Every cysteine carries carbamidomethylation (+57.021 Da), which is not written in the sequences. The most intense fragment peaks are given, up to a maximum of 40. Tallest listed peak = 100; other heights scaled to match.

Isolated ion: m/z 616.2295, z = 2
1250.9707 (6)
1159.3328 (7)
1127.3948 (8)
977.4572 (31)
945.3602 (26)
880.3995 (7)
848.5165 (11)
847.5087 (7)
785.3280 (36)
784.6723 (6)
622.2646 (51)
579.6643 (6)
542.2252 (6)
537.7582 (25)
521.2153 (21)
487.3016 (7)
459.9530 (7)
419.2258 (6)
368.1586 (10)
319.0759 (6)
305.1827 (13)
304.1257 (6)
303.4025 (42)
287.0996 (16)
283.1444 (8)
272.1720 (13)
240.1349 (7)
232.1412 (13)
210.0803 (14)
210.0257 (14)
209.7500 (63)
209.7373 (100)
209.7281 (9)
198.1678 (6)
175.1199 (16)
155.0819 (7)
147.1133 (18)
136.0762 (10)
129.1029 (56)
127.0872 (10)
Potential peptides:
1. DGNCYTCEGR (prob. 0.99)
Mods: only the fixed ones; Chemical formula: C46H70N16O20S2; Mass error: +4.1 ppm; Matched intensity: 26%; Cleavages seen: 6 of 9
Annotated peaks:
175.1199: y1
232.1412: y2
521.2153: y4
622.2646: y5
785.3280: y6
945.3602: y7
287.0996: b3
136.0762: immonium Y

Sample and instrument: The sample derives from Drosophila melanogaster. Protein cleavage by trypsin. Which fragmentation method? HCD.